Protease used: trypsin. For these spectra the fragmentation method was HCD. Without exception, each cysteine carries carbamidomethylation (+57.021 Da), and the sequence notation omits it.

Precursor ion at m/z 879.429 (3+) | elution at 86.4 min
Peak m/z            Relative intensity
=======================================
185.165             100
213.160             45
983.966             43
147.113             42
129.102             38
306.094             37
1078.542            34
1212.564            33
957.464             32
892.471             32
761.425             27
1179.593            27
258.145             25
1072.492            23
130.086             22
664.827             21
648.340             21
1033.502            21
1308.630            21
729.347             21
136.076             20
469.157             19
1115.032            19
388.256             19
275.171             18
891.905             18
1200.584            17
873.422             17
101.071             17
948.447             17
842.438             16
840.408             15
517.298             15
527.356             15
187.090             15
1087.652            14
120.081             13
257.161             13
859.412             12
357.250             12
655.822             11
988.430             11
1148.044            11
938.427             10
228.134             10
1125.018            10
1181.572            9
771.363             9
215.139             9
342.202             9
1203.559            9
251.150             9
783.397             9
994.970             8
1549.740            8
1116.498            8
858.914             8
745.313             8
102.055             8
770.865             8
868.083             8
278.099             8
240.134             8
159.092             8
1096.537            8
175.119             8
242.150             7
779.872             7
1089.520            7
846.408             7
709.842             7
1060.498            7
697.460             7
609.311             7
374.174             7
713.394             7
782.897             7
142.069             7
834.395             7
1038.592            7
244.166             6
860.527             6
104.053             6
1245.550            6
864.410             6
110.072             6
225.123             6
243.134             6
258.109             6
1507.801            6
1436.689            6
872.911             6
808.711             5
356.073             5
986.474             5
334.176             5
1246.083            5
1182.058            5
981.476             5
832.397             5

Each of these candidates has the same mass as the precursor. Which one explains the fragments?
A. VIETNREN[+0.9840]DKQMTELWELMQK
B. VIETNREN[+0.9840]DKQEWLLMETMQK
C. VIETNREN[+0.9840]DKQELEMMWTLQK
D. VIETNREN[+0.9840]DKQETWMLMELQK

It is D, VIETNREN[+0.9840]DKQETWMLMELQK. The counts of b and y ions that match are 19 for A, 19 for B, 21 for C and 30 for D.

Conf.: 98%
Peak identities: 185.165 is a2 | 213.160 is b2 | 147.113 is y1 | 129.102 is y1-H2O | 1078.542 is y8 | 1212.564 is y19^2 | 957.464 is b8 | 892.471 is y7 | 761.425 is y6 | 1179.593 is y9 | 258.145 is y2-NH3 | 1072.492 is b9 | 130.086 is y1-NH3 | 664.827 is b11^2 | 648.340 is y5 | 1308.630 is y10 | 729.347 is b12^2 | 388.256 is y3 | 275.171 is y2 | 1200.584 is b10 | 873.422 is precursor-H2O^3 | 101.071 is Q immonium | 842.438 is b7 | 840.408 is y13^2 | 517.298 is y4 | 257.161 is y2-H2O | 655.822 is b11-H2O^2 | 1148.044 is y18^2 | 938.427 is b15^2 | 1125.018 is b18^2 | 771.363 is b13-NH3^2 | 215.139 is IE-CO internal | 342.202 is b3 | 1203.559 is y19-H2O^2 | 783.397 is y12^2 iso1 | 994.970 is b16^2 | 1116.498 is b18-NH3^2 | 102.055 is E immonium | 770.865 is b13-H2O^2 | 159.092 is W immonium | 242.150 is LQ internal | 779.872 is b13^2 | 846.408 is y20^3 | 709.842 is y11-H2O^2 | 1060.498 is b17^2 | 374.174 is LME internal | 713.394 is b6 | 782.897 is y12^2 | 104.053 is M immonium | 225.123 is IE-H2O internal | 243.134 is IE internal | 258.109 is QE internal | 1436.689 is y11 | 872.911 is b14^2 | 808.711 is y19^3